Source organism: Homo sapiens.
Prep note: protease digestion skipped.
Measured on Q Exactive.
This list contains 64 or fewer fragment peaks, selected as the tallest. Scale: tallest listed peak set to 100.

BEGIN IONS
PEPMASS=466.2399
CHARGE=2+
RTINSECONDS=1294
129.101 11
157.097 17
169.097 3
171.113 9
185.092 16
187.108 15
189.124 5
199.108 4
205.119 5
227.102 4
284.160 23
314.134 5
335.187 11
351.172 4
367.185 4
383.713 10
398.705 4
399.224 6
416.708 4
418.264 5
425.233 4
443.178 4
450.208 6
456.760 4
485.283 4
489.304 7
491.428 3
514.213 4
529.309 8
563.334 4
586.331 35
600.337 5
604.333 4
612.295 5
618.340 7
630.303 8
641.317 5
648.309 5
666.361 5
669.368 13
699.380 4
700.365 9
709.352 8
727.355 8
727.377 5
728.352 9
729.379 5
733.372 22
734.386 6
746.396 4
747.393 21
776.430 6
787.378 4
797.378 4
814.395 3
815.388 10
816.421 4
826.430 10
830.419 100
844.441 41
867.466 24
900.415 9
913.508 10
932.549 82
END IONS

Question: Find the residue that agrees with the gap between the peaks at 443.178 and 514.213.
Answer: That is a gap of 71.035, so it matches alanine (A) (residue mass 71.037).

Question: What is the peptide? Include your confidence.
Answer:
1. SPEEATKAV (prob. 99%)

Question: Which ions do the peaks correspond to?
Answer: 844.44 (y(8)), 747.39 (y(7)), 157.10 (a(2)), 185.09 (b(2)), 826.43 (y(8)-H2O), 171.11 (y(2)-H2O), 618.34 (y(6)), 489.30 (y(5)), 314.13 (b(3)), 729.38 (y(7)-H2O), 418.26 (y(4)), 189.12 (y(2)), 600.34 (y(6)-H2O), 443.18 (b(4)), 797.38 (b(8)-NH3), 514.21 (b(5)), 814.40 (b(8))

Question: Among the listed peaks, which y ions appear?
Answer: y2, y4, y5, y6, y7 and y8.

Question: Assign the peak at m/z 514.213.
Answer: The ion observed at m/z 514.213 is b(5). It represents the first 5 residues (SPEEA), charge 1+.